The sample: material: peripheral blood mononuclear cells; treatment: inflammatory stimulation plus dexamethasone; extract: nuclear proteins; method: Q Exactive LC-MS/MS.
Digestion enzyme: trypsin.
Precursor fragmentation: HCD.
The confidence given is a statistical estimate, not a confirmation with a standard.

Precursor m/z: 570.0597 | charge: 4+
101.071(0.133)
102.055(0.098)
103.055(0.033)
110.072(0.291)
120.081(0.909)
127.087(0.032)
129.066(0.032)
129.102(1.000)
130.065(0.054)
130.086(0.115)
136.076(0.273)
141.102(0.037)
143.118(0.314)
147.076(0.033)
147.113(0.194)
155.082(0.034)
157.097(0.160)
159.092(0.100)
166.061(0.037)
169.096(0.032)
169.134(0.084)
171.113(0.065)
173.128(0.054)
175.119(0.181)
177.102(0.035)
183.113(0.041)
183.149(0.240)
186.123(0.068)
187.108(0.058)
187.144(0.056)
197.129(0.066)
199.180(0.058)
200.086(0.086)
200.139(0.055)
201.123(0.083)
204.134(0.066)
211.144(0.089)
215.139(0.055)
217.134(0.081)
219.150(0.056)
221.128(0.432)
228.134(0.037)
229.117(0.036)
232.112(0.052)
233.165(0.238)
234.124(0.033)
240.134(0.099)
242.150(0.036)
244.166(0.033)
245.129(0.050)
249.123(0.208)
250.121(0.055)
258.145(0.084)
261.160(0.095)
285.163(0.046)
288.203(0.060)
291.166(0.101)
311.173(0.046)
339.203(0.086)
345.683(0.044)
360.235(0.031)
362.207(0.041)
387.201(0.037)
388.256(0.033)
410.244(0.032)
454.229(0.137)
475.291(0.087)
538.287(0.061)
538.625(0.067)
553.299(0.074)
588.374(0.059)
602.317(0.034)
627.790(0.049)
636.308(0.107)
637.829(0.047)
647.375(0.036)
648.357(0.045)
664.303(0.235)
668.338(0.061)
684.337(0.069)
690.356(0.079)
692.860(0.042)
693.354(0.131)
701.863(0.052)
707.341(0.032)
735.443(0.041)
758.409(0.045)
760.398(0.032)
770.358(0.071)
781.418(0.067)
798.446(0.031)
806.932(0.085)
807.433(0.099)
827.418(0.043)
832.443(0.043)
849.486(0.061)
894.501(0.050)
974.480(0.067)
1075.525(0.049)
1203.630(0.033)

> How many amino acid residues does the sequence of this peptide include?
20 amino acid residues.

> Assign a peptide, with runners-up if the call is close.
GVTFLFPIQAKTFHHVYSGK (99%)

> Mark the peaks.
101.071  Imm-Q
110.072  Imm-H
120.081  Imm-F
129.102  a2
130.086  y1-NH3
136.076  Imm-Y
147.113  y1
157.097  b2
173.128  internal VT-CO
183.113  internal VT-H2O
183.149  internal PI-CO
186.123  y2-H2O
187.108  y2-NH3
200.139  internal AK
201.123  internal VT
204.134  y2
211.144  internal PI
217.134  internal FP-CO
221.128  internal TF-CO
233.165  internal FL-CO
240.134  b3-H2O
242.150  internal IQ
245.129  internal FP
249.123  internal TF
258.145  b3
261.160  internal FL
291.166  y3
339.203  internal PIQ
345.683  y6++
362.207  internal TFL
387.201  b4-H2O
454.229  y4
538.287  y14+++
538.625  y14+++ M+1
553.299  y5
602.317  y10++
637.829  y11++
690.356  y6
692.860  y12-H2O++
693.354  y12-NH3++
701.863  y12++
758.409  y13++
806.932  y14++
807.433  y14++ M+1
827.418  y7
974.480  y8
1075.525  y9
1203.630  y10

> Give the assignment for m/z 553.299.
m/z 553.299: y5, the last 5 residues (VYSGK), charge 1+.

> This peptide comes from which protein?
Nucleolar RNA helicase 2 (DDX21, Q9NR30), residues 205 to 224.

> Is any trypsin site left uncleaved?
Yes, 1: after K11.

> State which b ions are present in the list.
b2 and b3.